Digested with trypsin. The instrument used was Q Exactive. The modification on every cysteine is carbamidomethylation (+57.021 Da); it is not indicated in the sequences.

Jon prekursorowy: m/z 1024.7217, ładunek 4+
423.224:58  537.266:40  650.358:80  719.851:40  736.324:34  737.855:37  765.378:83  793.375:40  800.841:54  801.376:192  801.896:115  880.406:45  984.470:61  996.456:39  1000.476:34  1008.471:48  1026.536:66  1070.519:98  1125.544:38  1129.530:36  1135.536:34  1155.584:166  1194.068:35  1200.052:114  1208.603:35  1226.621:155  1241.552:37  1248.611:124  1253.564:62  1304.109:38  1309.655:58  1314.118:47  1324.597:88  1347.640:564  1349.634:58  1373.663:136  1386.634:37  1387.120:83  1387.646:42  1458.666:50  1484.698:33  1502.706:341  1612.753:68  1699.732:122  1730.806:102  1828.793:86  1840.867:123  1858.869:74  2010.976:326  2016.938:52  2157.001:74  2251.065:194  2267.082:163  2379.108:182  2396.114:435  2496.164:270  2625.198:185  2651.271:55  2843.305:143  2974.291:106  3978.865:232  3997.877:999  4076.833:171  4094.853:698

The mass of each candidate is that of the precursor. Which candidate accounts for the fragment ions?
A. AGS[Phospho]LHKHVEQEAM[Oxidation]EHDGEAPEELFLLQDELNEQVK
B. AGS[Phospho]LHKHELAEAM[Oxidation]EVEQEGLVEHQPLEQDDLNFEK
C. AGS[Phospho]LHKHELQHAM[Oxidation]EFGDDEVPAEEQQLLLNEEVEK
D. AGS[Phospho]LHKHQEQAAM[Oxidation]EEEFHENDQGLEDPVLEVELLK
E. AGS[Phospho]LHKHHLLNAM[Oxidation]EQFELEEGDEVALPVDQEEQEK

B, peptide AGS[Phospho]LHKHELAEAM[Oxidation]EVEQEGLVEHQPLEQDDLNFEK.

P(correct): 99%
Labelled peaks: 423.22 y3, 537.27 y4, 650.36 y5, 736.32 b13++, 765.38 y6, 800.84 b14++, 880.41 y7, 1008.47 y8, 1026.54 b10-H3PO4, 1070.52 y18++, 1125.54 y19-H2O++, 1155.58 b11-H3PO4, 1226.62 b12-H3PO4, 1248.61 y21++, 1253.56 b11, 1304.11 y22-H2O++, 1324.60 b12, 1347.64 y11, 1373.66 b13-H3PO4, 1386.63 y23++, 1458.67 y12-NH3, 1502.71 b14-H3PO4, 1612.75 y13, 1699.73 b15, 1730.81 b16-H3PO4, 1828.79 b16, 1840.87 y15, 1858.87 b17-H3PO4, 2010.98 y17, 2251.07 y19-NH3, 2379.11 y20-H2O, 2496.16 y21, 2625.20 y22, 2651.27 b24-H3PO4, 2843.31 y24